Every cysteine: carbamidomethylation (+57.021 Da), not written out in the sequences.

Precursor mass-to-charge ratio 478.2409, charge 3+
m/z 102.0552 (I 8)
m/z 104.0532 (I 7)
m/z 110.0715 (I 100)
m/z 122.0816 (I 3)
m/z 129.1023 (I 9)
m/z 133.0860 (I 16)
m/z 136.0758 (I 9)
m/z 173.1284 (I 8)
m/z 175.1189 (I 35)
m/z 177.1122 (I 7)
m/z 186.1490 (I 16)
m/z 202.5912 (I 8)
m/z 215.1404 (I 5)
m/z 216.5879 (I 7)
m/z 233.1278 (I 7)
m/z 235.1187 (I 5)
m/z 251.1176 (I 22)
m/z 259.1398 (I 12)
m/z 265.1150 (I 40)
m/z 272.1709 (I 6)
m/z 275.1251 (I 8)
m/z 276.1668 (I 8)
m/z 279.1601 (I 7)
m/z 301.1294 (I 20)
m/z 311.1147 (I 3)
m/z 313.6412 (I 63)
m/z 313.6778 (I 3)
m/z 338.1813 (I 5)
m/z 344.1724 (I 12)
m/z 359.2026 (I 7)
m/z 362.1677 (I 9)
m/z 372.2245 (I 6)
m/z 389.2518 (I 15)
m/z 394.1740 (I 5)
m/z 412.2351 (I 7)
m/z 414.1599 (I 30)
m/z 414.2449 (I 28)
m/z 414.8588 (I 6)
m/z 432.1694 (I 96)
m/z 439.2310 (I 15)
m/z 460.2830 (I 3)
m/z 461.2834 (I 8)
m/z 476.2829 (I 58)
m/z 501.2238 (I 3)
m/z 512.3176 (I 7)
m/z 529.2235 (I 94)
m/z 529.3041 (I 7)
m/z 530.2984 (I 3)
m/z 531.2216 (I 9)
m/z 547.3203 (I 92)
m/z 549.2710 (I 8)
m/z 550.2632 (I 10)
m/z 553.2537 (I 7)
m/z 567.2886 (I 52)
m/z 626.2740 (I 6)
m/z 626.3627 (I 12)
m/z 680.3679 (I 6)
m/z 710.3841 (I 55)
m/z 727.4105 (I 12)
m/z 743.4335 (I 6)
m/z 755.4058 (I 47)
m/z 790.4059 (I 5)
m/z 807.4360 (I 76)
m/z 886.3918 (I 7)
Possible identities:
1) HYMPPPYASLTR (99%)
Formula: C66H97N17O17S; Monoisotopic mass: 1431.6969 Da; Error: +2.8 ppm; Organism: Homo sapiens; Observed mass: 1431.701 Da; Residues the ladder does not order: H1-Y2
Ion assignments: 104.0532 = imm M; 110.0715 = imm H; 136.0758 = imm Y; 175.1189 = y1; 215.1404 = LT internal; 216.5879 = b3 2+; 259.1398 = y2-NH3; 265.1150 = b4 2+; 276.1668 = y2; 301.1294 = b2; 313.6412 = b5 2+; 362.1677 = b6 2+; 372.2245 = y3-NH3; 389.2518 = y3; 414.1599 = b3-H2O; 432.1694 = b3; 476.2829 = y4; 529.2235 = b4; 529.3041 = y5-H2O; 530.2984 = y5-NH3; 547.3203 = y5; 626.2740 = b5; 710.3841 = y6; 790.4059 = y7-NH3; 807.4360 = y7; 886.3918 = b7

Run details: Sample source (organism): Homo sapiens. The proteins underwent trypsin digestion. Note that fragmentation was by HCD.